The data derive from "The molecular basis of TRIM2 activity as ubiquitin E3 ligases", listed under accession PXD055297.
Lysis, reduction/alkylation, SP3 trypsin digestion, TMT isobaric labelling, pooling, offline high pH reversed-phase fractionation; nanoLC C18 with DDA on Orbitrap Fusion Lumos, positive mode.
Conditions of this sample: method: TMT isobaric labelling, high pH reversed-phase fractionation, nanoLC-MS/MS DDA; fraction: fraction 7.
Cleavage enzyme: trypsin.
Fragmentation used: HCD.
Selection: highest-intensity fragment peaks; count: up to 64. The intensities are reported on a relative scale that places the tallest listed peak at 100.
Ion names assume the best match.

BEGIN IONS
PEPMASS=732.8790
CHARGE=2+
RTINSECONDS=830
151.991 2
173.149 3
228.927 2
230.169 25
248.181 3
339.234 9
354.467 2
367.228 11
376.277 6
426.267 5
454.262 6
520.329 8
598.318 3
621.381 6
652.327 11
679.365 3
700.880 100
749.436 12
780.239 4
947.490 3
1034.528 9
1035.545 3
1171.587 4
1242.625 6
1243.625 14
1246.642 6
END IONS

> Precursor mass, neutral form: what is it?
Evaluating 2 × (m/z − 1.00728) gives 1463.743 Da.

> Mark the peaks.
tag ion at 230.17; a1 at 339.23; b1 at 367.23; y1 at 376.28; a2 at 426.27; b2 at 454.26; y3 at 520.33; y4 at 621.38; b4-CH4SO at 652.33; precursor-CH4SO^2 at 700.88; y5 at 749.44; y8-CH4SO at 1034.53

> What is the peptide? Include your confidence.
[+229.1629]-HSM[+15.9949]DQTGSK[+229.1629] (prob. 0.99)

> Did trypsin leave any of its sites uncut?
The peptide contains none.

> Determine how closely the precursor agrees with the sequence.
Compared with the calculated m/z (732.8795), the error amounts to -0.7 ppm.

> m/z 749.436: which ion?
mz=749.436; ion=y5; description=the last 5 residues (QTGSK), charge 1+

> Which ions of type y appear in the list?
y1, y3, y4 and y5.